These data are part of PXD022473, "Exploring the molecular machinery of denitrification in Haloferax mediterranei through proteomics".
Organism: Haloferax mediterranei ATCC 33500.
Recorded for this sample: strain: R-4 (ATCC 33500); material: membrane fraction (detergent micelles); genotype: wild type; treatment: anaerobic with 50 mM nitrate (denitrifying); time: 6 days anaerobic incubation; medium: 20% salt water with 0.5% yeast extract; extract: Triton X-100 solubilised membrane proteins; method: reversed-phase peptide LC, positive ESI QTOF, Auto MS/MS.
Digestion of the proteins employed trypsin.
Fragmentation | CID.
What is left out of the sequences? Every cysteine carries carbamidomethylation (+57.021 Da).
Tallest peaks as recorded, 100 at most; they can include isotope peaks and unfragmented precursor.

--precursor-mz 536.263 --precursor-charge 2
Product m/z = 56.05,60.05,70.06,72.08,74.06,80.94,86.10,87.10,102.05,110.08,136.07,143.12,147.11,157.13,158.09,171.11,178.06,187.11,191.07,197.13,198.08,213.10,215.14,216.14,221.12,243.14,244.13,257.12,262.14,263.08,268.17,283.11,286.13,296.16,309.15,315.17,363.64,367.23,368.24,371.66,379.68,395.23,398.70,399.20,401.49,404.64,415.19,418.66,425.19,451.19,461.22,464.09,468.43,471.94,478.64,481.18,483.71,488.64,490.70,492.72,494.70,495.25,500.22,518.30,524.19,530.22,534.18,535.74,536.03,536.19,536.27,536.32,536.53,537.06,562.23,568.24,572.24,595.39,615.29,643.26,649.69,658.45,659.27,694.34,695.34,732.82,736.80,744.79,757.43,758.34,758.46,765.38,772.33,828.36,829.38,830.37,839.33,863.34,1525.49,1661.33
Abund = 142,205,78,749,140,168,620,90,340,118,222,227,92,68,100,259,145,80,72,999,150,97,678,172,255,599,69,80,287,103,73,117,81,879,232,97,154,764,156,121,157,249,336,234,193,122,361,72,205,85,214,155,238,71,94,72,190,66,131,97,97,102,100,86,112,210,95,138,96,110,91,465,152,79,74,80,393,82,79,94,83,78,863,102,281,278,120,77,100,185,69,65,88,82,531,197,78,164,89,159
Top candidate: EIAVSM(+15.99)YDK, good
Elemental formula: C46H74N10O17S
Theoretical neutral mass: 1070.4954 Da
Share of listed intensity explained: 39%
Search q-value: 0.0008
Protein match: ABC transporter (HFX_1477, I3R4M5)
Protein positions: 243-251
Protein's organism: Haloferax mediterranei
Measured neutral mass: 1070.511 Da
Residues whose order the peaks leave open: E1-I2, M6-Y7
Explained peaks: imm V at 72.08, imm L/I at 86.10, imm L/I isotope at 87.10, a(1)+ at 102.05, imm Y at 136.07, y(1)+ at 147.11, a(2)+ at 215.14, a(2)+ isotope at 216.14, b(2)+ at 243.14, y(2)-H2O+ at 244.13, y(2)+ at 262.14, b(3)-H2O+ at 296.16, y(6)++ at 379.68, b(4)-H2O+ at 395.23, y(7)++ at 415.19, y(4)+ at 572.24, y(5)+ at 659.27, y(6)-CH4SO+ at 694.34, y(6)+ at 758.34, y(7)-CH4SO+ at 765.38, y(7)+ at 829.38